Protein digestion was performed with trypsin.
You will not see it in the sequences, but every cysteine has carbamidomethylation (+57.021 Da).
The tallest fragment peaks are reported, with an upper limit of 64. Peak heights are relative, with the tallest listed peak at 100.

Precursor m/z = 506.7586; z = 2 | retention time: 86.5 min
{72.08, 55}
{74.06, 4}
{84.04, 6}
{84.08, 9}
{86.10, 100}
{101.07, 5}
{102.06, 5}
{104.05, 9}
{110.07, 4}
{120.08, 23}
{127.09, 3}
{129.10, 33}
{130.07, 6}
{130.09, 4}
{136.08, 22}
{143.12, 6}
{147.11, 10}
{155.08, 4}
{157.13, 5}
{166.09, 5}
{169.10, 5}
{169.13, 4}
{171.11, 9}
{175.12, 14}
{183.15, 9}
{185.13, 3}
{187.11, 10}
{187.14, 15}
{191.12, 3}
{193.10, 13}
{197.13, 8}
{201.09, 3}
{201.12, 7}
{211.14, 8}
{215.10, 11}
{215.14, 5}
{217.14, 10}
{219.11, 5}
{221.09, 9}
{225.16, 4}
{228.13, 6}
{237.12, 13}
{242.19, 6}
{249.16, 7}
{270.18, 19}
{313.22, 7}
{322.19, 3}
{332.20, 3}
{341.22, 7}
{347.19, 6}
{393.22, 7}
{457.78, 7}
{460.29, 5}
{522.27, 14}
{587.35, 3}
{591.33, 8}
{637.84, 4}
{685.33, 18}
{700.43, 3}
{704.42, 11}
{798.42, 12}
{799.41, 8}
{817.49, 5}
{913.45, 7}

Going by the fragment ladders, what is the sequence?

The uncharged mass of the precursor at m/z 506.7586 (2+) is 1011.503 Da.

The y-ion series, read from the C-terminus, with a start of 19.018 (water plus a proton):
y1 175.12: +156.10 = R
y2 322.19: +147.07 = F
y3 393.22: +71.03 = A
y4 522.27: +129.05 = E
y5 685.33: +163.06 = Y
y6 798.42: +113.09 = L/I
y7 913.45: +115.03 = D
Gap from the last y ion to MH+: 99.06 = V

With a calculated mass of 1011.503 Da, VDLYEAFR is the matched peptide. The steps do not tell L from I, so the letters chosen there are not shown by the ladders.

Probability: 99%
What each peak is: immonium V 72.08; immonium E-H2O 84.04; immonium L/I 86.10; immonium E 102.06; immonium F 120.08; immonium Y 136.08; y1 175.12; a2 187.11; AF-CO internal 191.12; EA internal 201.09; b2 215.10; AF internal 219.11; y2 322.19; y3 393.22; y4 522.27; y5 685.33; y6 798.42; y7 913.45